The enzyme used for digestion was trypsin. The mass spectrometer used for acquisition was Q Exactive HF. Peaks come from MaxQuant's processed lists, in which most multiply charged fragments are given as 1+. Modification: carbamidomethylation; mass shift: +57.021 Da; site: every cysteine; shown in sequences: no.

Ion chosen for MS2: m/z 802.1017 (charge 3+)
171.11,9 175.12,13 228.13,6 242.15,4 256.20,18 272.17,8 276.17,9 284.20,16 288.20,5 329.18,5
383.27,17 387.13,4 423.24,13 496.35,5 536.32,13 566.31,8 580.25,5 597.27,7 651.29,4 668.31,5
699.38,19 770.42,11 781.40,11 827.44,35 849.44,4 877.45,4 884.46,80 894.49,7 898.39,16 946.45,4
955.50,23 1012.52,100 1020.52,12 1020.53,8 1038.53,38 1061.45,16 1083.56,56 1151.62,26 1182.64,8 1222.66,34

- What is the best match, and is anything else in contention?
  AAGPNWALLSGLAVAGAGGAYLFTR (confidence 90%)

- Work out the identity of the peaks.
  171.11 is internal GL, 175.12 is y1, 228.13 is internal VAG, 242.15 is internal GLA, 276.17 is y2, 284.20 is internal LAV, 329.18 is internal SGLA, 423.24 is y3, 536.32 is y4, 580.25 is b6-NH3, 597.27 is b6, 651.29 is b7-NH3, 668.31 is b7, 699.38 is y5, 770.42 is y6, 781.40 is b8, 827.44 is y7, 877.45 is b9-NH3, 884.46 is y8, 894.49 is b9, 955.50 is y9, 1012.52 is y10, 1020.52 is b11-H2O, 1038.53 is b11, 1083.56 is y11, 1151.62 is b12, 1182.64 is y12, 1222.66 is b13

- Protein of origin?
  Peroxidase (VDGE_03116, A0A444RWH5), residues 53 to 77; the same sequence is also encoded elsewhere (other genes: 1).